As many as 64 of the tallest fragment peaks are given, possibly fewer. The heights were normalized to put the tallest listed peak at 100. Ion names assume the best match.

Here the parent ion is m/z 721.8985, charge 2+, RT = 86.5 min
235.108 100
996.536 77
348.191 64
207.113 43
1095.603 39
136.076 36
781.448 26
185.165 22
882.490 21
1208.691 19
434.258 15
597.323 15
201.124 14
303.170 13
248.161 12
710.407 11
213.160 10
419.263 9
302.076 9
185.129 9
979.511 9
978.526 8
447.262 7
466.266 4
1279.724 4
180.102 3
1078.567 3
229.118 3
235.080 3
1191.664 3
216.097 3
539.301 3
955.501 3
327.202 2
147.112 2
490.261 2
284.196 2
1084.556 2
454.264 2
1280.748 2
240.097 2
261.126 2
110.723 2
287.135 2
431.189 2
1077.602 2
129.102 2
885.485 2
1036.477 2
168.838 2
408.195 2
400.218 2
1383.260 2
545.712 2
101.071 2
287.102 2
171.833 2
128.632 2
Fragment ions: 147.112 is y1 +K; 248.161 is y2 +T; 434.258 is y4 +SV; 597.323 is y5 +Y; 710.407 is y6 +L; 781.448 is y7 +A; 882.490 is y8 +T; 996.536 is y9 +N; 1095.603 is y10 +V; 1208.691 is y11 +L; 1279.724 is y12 +A; 235.108 is b2 +YA; 348.191 is b3 +L; 447.262 is b4 +V; 129.102 is y1-H2O; 978.526 is y9-H2O; 979.511 is y9-NH3; 490.261 is y9-NH3++; 1077.602 is y10-H2O; 539.301 is y10-H2O++; 1191.664 is y11-NH3; 207.113 is a2; 419.263 is a4; 185.129 is internal-AL; 185.165 is internal-LV-CO; 201.124 is internal-VT; 213.160 is internal-LV; 216.097 is internal-NT; 284.196 is internal-ALV; 287.135 is internal-NTA; 327.202 is internal-LVN; 400.218 is internal-NTAL; 136.076 is imm(Y)
Proposed sequence: YALVNTALYSVTK [confident, 99%]
Mods: none | Formula: C67H107N15O20 | Theoretical neutral mass: 1441.7817 Da | Error: +0.5 ppm | Intensity explained: 89% | Organism: Liquorilactobacillus hordei

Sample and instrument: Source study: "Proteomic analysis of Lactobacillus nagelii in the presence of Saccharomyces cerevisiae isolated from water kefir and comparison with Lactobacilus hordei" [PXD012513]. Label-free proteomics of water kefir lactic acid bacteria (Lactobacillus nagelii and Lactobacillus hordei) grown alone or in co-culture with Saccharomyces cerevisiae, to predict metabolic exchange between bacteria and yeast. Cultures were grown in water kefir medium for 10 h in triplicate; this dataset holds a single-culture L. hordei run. Conditions of this sample: organism: Liquorilactobacillus hordei; strain: TMW 1.1822; material: whole culture cells; treatment: none (single culture); time: 10 hour; medium: water kefir medium. Proteolysis was carried out with trypsin. Instrument: Q Exactive HF, HCD.